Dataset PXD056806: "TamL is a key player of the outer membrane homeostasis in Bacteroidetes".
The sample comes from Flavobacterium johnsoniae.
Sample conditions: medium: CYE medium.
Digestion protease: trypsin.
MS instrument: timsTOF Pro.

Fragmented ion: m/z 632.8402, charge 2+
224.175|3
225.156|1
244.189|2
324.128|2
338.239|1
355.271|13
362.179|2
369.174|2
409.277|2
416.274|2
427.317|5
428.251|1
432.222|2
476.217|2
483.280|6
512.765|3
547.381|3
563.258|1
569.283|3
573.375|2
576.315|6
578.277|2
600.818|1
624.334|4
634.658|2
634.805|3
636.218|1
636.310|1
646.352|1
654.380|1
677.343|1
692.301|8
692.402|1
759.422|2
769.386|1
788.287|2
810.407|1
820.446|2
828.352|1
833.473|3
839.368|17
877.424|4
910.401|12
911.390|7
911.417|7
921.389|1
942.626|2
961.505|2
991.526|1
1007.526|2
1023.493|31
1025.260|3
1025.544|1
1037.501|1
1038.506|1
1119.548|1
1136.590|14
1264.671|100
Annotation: 432.222 y3 +QER | 563.258 y4 +M | 692.301 y5 +E | 839.368 y6 +F | 910.401 y7 +A | 1023.493 y8 +I | 1136.590 y9 +L | 355.271 b3 +KLI | 573.375 b5 +AF | 833.473 b7 +EM | 961.505 b8 +Q | 1119.548 y9-NH3 | 224.175 b2-H2O | 225.156 b2-NH3 | 338.239 b3-NH3 | 409.277 b4-NH3 | 624.334 precursor-NH3²⁺ | 1264.671 precursor
Possible sequences:
1. KLIAFEMQER (prob. 0.99)
Mods: none; Molecular formula: C56H93N15O16S; Intensity explained: 70%; Bond coverage: 8 of 9; Source protein: Aminomethyltransferase (gcvT, A0A1M7BDJ6); Protein's organism: Flavobacterium johnsoniae; Residues the ladder does not order: E9-R10